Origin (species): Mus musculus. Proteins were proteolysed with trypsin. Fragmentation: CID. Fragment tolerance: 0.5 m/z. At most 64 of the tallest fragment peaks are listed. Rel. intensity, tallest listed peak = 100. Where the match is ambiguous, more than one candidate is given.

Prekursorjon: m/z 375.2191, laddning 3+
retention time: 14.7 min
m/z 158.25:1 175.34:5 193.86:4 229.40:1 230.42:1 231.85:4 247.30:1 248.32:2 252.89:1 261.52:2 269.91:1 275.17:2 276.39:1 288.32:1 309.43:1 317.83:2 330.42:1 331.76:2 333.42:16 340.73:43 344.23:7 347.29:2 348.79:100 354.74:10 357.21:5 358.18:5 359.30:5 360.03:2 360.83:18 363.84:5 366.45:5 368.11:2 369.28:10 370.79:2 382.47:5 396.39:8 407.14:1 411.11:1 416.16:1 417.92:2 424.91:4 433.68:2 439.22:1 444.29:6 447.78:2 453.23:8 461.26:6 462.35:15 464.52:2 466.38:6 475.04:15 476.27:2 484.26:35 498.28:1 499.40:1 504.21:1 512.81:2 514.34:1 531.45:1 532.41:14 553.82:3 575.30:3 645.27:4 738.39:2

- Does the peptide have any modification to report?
  Yes. What should be reported: a TMT 6/10/11-plex tag on the N-terminus.

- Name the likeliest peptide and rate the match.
  [TMT6plex]-RYLEGTR (confident, 99%)

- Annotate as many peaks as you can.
  175.34  y1
333.42  y3
462.35  y4
231.85  y4^2
193.86  b1^2
396.39  b4^2
424.91  b5^2
360.83  y6-H2O^2
532.41  b2-NH3